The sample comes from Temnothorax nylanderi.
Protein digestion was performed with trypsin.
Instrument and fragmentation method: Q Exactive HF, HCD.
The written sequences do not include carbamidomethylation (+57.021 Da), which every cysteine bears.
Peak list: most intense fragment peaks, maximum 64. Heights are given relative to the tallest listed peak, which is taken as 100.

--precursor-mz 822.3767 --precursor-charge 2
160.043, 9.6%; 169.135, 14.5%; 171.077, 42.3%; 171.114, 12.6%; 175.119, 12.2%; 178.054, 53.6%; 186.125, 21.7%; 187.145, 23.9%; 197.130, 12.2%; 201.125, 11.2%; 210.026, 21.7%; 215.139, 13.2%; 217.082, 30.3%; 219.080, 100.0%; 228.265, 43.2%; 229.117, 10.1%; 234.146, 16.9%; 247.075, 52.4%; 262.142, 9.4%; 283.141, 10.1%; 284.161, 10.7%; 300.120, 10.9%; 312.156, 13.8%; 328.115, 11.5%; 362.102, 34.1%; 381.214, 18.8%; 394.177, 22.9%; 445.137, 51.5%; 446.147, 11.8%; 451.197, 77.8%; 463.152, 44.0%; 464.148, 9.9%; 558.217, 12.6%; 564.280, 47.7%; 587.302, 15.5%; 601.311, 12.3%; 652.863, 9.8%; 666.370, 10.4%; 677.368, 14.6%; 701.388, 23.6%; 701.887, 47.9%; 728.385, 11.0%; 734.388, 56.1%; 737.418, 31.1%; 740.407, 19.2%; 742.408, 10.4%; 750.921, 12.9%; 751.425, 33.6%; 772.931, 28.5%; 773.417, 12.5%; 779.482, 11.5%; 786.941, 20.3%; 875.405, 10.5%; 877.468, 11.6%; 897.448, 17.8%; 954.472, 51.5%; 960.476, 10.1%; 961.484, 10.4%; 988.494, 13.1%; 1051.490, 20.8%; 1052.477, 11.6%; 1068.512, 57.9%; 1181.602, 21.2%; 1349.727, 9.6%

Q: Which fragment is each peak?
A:
| m/z | ion |
|---|---|
| 234.146 | y2 |
| 394.177 | y3 |
| 451.197 | y4 |
| 564.280 | y5 |
| 677.368 | y6 |
| 734.388 | y7 |
| 897.448 | y8 |
| 954.472 | y9 |
| 1068.512 | y10 |
| 1181.602 | y11 |
| 247.075 | b2 |
| 362.102 | b3 |
| 463.152 | b4 |
| 1051.490 | y10-NH3 |
| 445.137 | b4-H2O |
| 219.080 | a2 |
| 171.114 | int(GL) |
| 187.145 | int(TI-CO) |
| 197.130 | int(TI-H2O) |
| 215.139 | int(TI) |
| 217.082 | int(DT) |

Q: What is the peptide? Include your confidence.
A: DMDTINGYGLLGCSK
Certainty: 0.99

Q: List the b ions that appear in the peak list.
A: b2, b3 and b4.